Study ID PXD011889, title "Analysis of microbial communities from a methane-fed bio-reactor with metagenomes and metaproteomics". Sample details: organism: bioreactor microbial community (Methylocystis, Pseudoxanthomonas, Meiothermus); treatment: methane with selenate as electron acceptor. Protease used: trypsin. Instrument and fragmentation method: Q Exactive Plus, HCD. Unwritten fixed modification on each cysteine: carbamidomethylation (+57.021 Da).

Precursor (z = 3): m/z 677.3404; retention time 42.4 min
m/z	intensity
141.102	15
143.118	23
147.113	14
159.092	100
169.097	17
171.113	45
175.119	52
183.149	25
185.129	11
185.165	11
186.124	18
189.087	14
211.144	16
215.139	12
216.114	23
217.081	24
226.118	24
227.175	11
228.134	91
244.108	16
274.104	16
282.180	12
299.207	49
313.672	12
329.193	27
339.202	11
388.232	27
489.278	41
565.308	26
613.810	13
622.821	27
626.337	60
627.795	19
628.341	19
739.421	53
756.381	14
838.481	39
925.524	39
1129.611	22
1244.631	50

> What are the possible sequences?
LGGVSEGWN(deam)GFSVLHTAAAR
Certainty: 0.99

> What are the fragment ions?
175.12 (y1+ +R) | 388.23 (y4+ +AAA) | 489.28 (y5+ +T) | 626.34 (y6+ +H) | 313.67 (y6++) | 739.42 (y7+ +L) | 838.48 (y8+ +V) | 925.52 (y9+ +S) | 1129.61 (y11+ +GF) | 565.31 (y11++) | 1244.63 (y12+ +N(deam)) | 622.82 (y12++) | 171.11 (b2+ +LG) | 228.13 (b3+ +G) | 143.12 (a2+) | 189.09 (internal SE-CO) | 216.11 (internal GW-CO) | 217.08 (internal SE) | 244.11 (internal GW) | 274.10 (internal SEG) | 159.09 (W immonium)

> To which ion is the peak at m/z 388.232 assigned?
The peak at m/z 388.232 is assigned to y4+, which represents the last 4 residues (AAAR), charge 1+.